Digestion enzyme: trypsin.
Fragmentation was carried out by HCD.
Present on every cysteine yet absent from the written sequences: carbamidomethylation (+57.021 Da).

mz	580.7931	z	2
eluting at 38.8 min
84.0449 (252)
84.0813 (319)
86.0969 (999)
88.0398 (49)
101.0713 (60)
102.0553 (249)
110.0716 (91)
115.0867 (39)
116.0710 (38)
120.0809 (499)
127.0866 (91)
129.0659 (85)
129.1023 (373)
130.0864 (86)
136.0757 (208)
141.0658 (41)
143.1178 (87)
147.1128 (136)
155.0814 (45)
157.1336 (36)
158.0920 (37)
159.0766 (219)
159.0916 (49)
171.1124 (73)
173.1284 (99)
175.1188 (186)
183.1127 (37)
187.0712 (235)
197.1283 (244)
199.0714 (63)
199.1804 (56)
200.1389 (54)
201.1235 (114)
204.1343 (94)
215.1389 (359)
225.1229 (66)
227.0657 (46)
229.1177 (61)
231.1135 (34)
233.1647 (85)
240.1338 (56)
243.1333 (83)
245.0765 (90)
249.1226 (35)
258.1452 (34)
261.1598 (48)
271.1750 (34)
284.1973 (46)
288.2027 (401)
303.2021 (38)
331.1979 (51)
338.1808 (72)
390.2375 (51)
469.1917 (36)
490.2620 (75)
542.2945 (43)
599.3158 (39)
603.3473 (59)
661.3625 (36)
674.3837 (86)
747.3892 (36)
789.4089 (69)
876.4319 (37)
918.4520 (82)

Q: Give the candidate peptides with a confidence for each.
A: EIEDAISDLR [confident, 99%]

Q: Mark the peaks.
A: 84.0449 -> immonium E-H2O; 86.0969 -> immonium L/I; 88.0398 -> immonium D; 102.0553 -> a1; 158.0920 -> y1-NH3; 175.1188 -> y1; 215.1389 -> a2; 225.1229 -> b2-H2O; 243.1333 -> b2; 271.1750 -> y2-NH3; 288.2027 -> y2; 469.1917 -> b4-H2O; 490.2620 -> y4; 603.3473 -> y5; 674.3837 -> y6; 789.4089 -> y7; 918.4520 -> y8